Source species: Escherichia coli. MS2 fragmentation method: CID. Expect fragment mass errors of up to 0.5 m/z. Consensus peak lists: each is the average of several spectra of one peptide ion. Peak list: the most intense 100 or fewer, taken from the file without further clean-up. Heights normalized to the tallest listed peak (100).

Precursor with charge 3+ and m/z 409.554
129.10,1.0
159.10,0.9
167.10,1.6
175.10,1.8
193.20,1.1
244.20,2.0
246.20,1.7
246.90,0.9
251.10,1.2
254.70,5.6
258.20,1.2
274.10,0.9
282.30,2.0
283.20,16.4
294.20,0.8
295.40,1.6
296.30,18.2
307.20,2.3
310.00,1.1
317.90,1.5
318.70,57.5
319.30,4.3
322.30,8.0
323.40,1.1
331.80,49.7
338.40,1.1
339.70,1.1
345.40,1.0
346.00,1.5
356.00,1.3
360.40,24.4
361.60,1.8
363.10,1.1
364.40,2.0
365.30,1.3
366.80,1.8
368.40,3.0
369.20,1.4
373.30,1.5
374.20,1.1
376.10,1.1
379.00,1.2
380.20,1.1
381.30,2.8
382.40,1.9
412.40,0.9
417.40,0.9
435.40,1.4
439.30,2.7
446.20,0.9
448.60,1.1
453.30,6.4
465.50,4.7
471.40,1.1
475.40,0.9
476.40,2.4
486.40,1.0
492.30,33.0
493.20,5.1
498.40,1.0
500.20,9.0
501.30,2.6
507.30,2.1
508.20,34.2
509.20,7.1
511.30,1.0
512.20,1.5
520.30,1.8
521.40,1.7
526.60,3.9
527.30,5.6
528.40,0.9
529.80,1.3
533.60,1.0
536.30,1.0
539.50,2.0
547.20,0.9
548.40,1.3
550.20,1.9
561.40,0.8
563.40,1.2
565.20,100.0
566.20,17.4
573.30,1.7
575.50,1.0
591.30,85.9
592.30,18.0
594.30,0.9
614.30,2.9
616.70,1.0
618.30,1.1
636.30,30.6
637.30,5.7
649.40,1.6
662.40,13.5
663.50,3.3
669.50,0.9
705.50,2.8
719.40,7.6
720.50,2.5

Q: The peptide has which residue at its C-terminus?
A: R (arginine).

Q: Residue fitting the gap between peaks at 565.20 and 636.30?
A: Between the peaks lies a gap of 71.10, matching alanine (A), for which the residue mass is 71.04.

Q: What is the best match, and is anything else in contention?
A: {"HLALGVAGWM[+15.9949]R": "firm"}

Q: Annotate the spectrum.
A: 508.20 y3 | 254.70 y3 2+ | 565.20 y4 | 283.20 y4 2+ | 636.30 y5 | 318.70 y5 2+ | 368.40 y6 2+ | 492.30 b5 | 591.30 b6 | 296.30 b6 2+ | 662.40 b7 | 331.80 b7 2+ | 719.40 b8 | 360.40 b8 2+ | 493.20 b5 13C | 509.20 y3 13C | 566.20 y4 13C | 592.30 b6 13C | 637.30 y5 13C | 663.50 b7 13C | 720.50 b8 13C

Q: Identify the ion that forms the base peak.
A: m/z 565.20 is y4: the last 4 residues (GWMR), charge 1+.

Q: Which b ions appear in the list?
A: b5, b6, b7 and b8.

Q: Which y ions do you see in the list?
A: y3, y4, y5 and y6.